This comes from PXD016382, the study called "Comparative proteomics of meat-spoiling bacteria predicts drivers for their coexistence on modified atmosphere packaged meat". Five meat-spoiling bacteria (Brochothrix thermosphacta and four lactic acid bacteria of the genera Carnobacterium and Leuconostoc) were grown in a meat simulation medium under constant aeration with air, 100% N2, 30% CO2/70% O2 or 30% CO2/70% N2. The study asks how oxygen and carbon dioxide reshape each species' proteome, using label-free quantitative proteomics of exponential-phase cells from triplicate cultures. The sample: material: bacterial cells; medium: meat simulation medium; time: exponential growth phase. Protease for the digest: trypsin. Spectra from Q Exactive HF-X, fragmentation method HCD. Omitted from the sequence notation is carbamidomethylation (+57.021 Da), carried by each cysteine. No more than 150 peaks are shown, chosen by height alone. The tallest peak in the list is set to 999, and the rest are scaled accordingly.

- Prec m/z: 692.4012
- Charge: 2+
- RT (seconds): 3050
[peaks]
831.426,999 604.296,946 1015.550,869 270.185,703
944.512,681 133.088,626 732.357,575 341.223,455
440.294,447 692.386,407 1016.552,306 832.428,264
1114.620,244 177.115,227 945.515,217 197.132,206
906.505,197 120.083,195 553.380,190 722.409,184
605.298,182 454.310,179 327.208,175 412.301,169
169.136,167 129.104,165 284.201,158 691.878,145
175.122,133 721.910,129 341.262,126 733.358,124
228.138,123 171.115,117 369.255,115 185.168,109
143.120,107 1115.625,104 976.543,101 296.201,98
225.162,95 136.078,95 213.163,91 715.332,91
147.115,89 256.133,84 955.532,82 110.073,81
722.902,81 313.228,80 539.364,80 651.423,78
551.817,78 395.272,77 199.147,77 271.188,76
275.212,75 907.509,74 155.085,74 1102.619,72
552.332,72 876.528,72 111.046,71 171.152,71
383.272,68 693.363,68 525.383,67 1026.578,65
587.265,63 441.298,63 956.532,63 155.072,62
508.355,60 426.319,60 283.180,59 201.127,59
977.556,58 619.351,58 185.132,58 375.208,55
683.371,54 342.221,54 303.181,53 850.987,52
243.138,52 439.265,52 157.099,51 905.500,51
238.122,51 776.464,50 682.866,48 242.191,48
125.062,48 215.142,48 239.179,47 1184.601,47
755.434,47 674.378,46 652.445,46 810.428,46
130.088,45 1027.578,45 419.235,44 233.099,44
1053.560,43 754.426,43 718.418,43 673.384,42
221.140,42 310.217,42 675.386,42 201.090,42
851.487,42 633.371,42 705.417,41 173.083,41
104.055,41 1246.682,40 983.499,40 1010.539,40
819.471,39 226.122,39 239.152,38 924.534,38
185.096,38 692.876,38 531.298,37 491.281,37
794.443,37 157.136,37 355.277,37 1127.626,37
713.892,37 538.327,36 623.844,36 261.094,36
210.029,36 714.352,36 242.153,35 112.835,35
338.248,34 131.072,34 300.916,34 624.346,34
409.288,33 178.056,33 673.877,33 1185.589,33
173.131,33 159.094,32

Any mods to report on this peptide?
Modifications to report: none.

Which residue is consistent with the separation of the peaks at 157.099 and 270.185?
Gap 113.086: leucine or isoleucine (L/I), residue mass 113.084.

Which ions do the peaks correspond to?
- 175.122: y1 +R
- 604.296: y6
- 732.357: y7 +Q
- 831.426: y8 +V
- 944.512: y9 +I
- 1015.550: y10 +A
- 1114.620: y11 +V
- 157.099: b2 +VG
- 270.185: b3 +I
- 369.255: b4 +V
- 440.294: b5 +A
- 553.380: b6 +I
- 652.445: b7 +V
- 587.265: y6-NH3
- 714.352: y7-H2O
- 715.332: y7-NH3
- 129.104: a2
- 242.191: a3
- 341.262: a4
- 412.301: a5
- 525.383: a6
- 143.120: int GI-CO
- 155.085: int PG
- 157.136: int AI-CO
- 171.115: int GI
- 185.132: int AI
- 185.168: int IV-CO
- 213.163: int IV
- 226.122: int QP
- 228.138: int VQ
- 284.201: int IVA
- 341.223: int IVQ
- 383.272: int VAIV
- 104.055: Imm-M
- 271.188: b3 isotope
- 441.298: b5 isotope
- 605.298: y6 isotope
- 733.358: y7 isotope
- 832.428: y8 isotope
- 945.515: y9 isotope
- 1016.552: y10 isotope
- 1115.625: y11 isotope

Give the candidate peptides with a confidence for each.
VGIVAIVQPGGSMR (prob. 0.99)

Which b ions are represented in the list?
b2, b3, b4, b5, b6 and b7.

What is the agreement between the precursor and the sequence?
The mass error is +12.6 ppm, as the calculated m/z is 692.3925.